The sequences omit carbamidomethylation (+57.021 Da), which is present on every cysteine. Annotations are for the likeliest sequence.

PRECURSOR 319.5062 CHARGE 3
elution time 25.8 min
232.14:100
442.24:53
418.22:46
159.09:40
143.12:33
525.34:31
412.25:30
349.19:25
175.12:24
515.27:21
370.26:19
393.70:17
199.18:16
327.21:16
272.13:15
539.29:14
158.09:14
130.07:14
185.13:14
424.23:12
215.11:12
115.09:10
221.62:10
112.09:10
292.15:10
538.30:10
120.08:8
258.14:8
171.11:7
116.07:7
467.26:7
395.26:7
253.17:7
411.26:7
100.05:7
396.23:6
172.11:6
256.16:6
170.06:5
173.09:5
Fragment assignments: {"175.12": "y(1) +R", "232.14": "y(2) +G", "418.22": "y(3) +W", "515.27": "y(4) +P", "258.14": "y(4) 2+", "393.70": "y(6) 2+ +RD", "171.11": "b(2) +GL", "327.21": "b(3) +R", "442.24": "b(4) +D", "221.62": "b(4) 2+", "539.29": "b(5) +P", "158.09": "y(1)-NH3", "215.11": "y(2)-NH3", "424.23": "b(4)-H2O", "143.12": "a(2)", "272.13": "int(RD)", "112.09": "immonium R-NH3", "159.09": "immonium W"}
Candidate sequences: {"GLRDPWGR": "99%"}
Calculated mass: 955.4988 Da; Error: -2.1 ppm; Matched intensity: 64%; Cleavages seen: 6 of 7; Protein match: NADH dehydrogenase [ubiquinone] 1 beta subcomplex subunit 3 (NDUFB3, O43676); Location: 40-47; Organism: Homo sapiens; Observed mass: 955.497 Da; Stretches of unproven order: G1-L2

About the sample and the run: The material is from Homo sapiens. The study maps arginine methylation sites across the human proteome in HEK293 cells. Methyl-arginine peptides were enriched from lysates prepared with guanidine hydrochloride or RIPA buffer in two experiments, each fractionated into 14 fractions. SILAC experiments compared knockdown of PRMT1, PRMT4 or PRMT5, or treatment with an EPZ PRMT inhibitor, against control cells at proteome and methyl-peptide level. Sample conditions: strain: HEK293; material: cells; extract: total proteome; method: SILAC labelling; fraction: 13. Enzymatic digestion was performed using trypsin. Fragmented by HCD.